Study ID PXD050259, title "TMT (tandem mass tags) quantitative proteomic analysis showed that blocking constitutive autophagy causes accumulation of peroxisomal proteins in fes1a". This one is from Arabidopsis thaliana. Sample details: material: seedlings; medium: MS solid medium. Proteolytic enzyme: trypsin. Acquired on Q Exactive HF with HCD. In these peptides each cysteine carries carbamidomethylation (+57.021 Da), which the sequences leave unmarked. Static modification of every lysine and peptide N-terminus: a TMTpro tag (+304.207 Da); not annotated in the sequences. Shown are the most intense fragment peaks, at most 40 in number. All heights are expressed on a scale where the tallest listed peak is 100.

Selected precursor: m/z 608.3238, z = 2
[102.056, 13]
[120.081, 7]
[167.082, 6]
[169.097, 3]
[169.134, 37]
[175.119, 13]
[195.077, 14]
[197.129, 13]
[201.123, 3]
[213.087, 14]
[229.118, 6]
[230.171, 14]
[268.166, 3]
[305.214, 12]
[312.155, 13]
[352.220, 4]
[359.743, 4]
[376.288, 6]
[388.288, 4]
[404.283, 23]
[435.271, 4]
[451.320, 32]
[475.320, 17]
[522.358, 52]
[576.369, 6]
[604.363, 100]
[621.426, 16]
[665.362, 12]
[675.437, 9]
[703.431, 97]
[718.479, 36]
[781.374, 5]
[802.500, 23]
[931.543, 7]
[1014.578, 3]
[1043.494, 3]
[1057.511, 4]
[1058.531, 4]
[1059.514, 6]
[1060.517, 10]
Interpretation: MDTEFLR, 90%
Formula: C47[13C]7H87N11[15N]2O16S
Error: +3.3 ppm
Matched intensity: 10%
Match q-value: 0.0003
Order taken from the database: M1-D2, T3-E4, F5-L6
Assignments: imm. E = 102.06, imm. F = 120.08, y1 = 175.12, tag ion = 305.21, y3 = 435.27, y5 = 665.36, b4 = 781.37
Another precursor seems to contribute: VAEVVETAPVAK, charge 3, m/z 607.70; its peaks: y1 = 451.32, b2 = 475.32, y2 = 522.36, b3 = 604.36, y3 = 621.43, b4 = 703.43, y4 = 718.48, b5 = 802.50, b6 = 931.54